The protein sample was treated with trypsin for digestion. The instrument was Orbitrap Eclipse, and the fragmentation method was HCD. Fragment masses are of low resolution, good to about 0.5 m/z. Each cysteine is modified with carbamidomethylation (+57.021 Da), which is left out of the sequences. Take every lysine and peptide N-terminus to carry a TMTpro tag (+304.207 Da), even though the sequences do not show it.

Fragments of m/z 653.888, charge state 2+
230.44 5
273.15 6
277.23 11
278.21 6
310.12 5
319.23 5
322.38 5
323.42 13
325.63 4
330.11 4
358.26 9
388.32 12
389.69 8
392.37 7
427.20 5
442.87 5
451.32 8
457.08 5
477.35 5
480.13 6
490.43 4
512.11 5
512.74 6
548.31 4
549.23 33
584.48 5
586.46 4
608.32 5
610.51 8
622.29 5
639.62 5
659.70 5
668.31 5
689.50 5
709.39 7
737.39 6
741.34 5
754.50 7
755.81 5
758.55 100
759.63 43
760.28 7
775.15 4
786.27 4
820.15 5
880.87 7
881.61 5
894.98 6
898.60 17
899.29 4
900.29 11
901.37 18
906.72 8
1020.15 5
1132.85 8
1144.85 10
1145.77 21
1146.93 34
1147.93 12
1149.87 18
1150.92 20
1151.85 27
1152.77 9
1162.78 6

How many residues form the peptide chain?
Length: 8 residues.

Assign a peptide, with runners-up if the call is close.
{"EDPLFIIR": "strong, 90%"}

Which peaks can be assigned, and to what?
y6 = 758.55, b2 +ED = 549.23, b5 +PLF = 906.72, b7 +II = 1132.85

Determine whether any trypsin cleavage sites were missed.
None.

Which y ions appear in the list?
y6.

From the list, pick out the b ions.
b2, b5 and b7.